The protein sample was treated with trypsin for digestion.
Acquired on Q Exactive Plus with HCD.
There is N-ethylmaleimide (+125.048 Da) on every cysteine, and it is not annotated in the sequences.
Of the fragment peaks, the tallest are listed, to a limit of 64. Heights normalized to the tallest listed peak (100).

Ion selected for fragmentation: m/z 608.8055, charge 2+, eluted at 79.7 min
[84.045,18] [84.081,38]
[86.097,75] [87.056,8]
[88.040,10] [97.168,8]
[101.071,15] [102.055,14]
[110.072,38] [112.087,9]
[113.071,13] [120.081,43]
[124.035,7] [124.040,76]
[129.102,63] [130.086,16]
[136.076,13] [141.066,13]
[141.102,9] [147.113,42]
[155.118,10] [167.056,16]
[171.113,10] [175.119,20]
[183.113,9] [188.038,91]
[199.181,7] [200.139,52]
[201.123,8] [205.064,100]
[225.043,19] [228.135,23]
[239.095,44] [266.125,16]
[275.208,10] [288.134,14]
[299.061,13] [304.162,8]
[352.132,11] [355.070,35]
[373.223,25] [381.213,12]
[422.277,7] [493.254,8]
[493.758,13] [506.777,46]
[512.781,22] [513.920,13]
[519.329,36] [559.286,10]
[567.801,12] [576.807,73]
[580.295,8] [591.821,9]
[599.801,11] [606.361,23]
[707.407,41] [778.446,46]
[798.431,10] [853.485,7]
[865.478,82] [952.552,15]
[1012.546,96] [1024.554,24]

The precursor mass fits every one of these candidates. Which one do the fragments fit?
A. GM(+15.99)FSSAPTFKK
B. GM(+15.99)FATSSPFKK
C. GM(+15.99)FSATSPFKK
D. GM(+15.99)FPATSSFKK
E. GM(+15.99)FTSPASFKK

Pick C, GM(+15.99)FSATSPFKK. Totals of matched b and y ions: 10 for A, 11 for B, 13 for C, 9 for D and 9 for E.

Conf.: very strong, 99%
Assigned peaks: [(84.081, "immonium K-17"), (120.081, "immonium F"), (129.102, "y1-18"), (130.086, "y1-17"), (141.066, "b2-64"), (147.113, "y1"), (205.064, "b2"), (275.208, "y2"), (288.134, "b3-64"), (352.132, "b3"), (373.223, "PFK internal"), (381.213, "y7-17^2+"), (422.277, "y3"), (506.777, "y9^2+"), (519.329, "y4"), (576.807, "precursor-64^2+"), (580.295, "y10^2+"), (599.801, "precursor-18^2+"), (606.361, "y5"), (707.407, "y6"), (778.446, "y7"), (865.478, "y8"), (1012.546, "y9")]